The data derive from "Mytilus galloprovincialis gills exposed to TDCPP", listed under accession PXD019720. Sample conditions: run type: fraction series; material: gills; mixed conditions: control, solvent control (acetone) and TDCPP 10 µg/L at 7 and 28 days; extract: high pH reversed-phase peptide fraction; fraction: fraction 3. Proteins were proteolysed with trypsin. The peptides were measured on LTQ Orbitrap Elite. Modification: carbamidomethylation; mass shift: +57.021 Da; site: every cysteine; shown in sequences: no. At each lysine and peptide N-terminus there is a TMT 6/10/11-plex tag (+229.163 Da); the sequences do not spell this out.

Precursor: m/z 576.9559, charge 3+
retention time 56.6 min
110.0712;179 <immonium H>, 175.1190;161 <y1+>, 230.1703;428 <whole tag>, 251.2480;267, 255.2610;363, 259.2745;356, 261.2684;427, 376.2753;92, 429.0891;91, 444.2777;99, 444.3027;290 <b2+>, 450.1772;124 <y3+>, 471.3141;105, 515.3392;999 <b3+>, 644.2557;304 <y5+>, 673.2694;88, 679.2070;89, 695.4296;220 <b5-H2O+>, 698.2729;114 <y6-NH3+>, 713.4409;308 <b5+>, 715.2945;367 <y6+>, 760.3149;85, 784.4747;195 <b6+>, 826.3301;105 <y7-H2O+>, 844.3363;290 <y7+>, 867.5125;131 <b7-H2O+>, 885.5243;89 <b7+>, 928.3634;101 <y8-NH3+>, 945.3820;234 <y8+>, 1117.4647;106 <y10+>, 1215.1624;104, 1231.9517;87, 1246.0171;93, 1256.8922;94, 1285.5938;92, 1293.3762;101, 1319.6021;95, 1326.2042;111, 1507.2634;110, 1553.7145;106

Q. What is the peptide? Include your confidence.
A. ITAPTATEAGHCDR, high, 99%

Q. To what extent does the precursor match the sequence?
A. Calc. m/z 576.9561, error -0.3 ppm.